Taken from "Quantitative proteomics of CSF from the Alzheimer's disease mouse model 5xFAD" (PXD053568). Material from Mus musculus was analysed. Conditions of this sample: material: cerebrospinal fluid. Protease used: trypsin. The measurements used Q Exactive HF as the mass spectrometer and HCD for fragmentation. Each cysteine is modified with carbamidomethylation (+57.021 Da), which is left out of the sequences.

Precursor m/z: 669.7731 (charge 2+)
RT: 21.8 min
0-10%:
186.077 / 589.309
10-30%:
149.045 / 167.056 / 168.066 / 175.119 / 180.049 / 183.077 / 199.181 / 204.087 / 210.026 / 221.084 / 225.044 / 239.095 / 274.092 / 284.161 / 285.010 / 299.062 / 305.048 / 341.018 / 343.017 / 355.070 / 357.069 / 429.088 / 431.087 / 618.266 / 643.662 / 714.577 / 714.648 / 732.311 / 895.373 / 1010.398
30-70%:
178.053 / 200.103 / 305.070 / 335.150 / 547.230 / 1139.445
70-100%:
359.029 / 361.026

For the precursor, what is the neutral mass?
Multiplying (m/z − 1.00728) by 2 gives a neutral mass of 1337.532 Da.

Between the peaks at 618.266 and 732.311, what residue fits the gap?
Spacing 114.045 -> asparagine (N), residue mass 114.043.

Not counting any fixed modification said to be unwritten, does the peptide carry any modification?
Modifications to report: none.

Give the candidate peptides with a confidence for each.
{"AQEDYNAPDCR": "99%"}

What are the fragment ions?
175.119	y_1
183.077	b_2-NH3
200.103	b_2
335.150	y_2
547.230	y_4
618.266	y_5
732.311	y_6
895.373	y_7
1010.398	y_8
1139.445	y_9